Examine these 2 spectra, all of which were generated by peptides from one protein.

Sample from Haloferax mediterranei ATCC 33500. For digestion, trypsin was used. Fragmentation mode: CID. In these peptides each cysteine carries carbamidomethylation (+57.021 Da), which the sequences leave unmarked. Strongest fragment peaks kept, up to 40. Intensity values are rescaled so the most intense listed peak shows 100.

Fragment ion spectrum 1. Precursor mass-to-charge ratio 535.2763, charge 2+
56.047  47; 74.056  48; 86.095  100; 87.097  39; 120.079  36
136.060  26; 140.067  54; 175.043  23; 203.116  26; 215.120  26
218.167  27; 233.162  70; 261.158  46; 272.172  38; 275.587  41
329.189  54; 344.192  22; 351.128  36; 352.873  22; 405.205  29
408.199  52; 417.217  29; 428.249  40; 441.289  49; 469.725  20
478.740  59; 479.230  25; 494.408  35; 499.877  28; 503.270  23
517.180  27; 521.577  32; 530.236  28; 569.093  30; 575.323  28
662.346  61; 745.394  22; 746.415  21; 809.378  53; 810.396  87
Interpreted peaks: 272.172 y2 +PR, 329.189 y3 +G, 575.323 y5 +FV, 405.205 y7²⁺ +M[+15.9949]S, 478.740 y8²⁺ +F, 261.158 b2 +LF, 408.199 b3 +M[+15.9949], 469.725 y8-H2O²⁺, 233.162 a2, 86.095 imm. L/I, 120.079 imm. F
Top candidate: LFM[+15.9949]SFVGPR (confidence 0.99)

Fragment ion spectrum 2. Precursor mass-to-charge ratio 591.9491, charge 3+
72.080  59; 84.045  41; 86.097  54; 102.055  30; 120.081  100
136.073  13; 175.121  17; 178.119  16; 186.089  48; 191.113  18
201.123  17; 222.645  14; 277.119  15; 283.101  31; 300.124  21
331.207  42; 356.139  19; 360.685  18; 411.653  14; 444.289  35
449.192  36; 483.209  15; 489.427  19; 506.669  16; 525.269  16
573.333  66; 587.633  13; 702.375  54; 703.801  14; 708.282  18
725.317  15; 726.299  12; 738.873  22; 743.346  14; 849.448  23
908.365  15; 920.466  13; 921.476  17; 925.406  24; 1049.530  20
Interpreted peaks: 175.121 y1 +R, 331.207 y3 +GV, 444.289 y4 +L, 573.333 y5 +E, 702.375 y6 +E, 849.448 y7 +F, 920.466 y8 +A, 1049.530 y9 +E, 525.269 y9²⁺, 186.089 b2 +AN, 725.317 b7, 925.406 b9 +EA, 283.101 b3-NH3, 708.282 b7-NH3, 908.365 b9-NH3, 277.119 internal-FE, 72.080 imm. V, 84.045 imm. E-H2O, 86.097 imm. L/I, 102.055 imm. E, 120.081 imm. F
Top candidate: ANNPDNVEAFEELGVR (confidence 0.99)

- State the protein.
  NAD-dependent epimerase/dehydratase family protein (kefC, I3R641).

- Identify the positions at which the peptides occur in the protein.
  LFMSFVGPR (338-346), ANNPDNVEAFEELGVR (515-530).

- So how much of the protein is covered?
  Of the 635 residues in the protein, the peptides cover 25, or 4%.